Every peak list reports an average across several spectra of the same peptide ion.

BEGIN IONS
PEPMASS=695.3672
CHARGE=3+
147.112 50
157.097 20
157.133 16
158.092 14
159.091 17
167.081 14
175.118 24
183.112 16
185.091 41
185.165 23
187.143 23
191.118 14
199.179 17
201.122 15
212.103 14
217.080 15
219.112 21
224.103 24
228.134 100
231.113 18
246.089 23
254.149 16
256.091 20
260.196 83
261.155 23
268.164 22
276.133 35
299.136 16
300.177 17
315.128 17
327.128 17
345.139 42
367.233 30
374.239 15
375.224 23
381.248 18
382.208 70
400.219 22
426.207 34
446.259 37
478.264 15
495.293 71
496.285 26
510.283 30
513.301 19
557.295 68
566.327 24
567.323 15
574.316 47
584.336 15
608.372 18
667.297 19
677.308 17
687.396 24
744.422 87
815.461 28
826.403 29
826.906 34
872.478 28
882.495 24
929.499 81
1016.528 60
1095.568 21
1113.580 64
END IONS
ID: IN(+0.98)ALTIAGTDPSGGAGIQADLK, near certain, 99%
Calculated mass: 2083.0797 Da | Intensity explained: 41% | Bonds covered: 12 of 21 | From protein: Hydroxymethylpyrimidine/phosphomethylpyrimidine kinase (thiD, P76422) | Protein positions: 4-25 | Residues whose order the peaks leave open: I1-D10
Ion assignments: y1 (147.112); y2 (260.196); y3 (375.224); y4 (446.259); y5 (574.316); y6 (687.396); y7 (744.422); y8 (815.461); y9 (872.478); y10 (929.499); y11 (1016.528); y12 (1113.580); y12^2 (557.295); y12-18 (1095.568); a2 (201.122); PSGG internal (299.136); QAD internal (315.128); AGTD internal (345.139)

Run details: This sample is of Escherichia coli origin. The fragments were produced by HCD.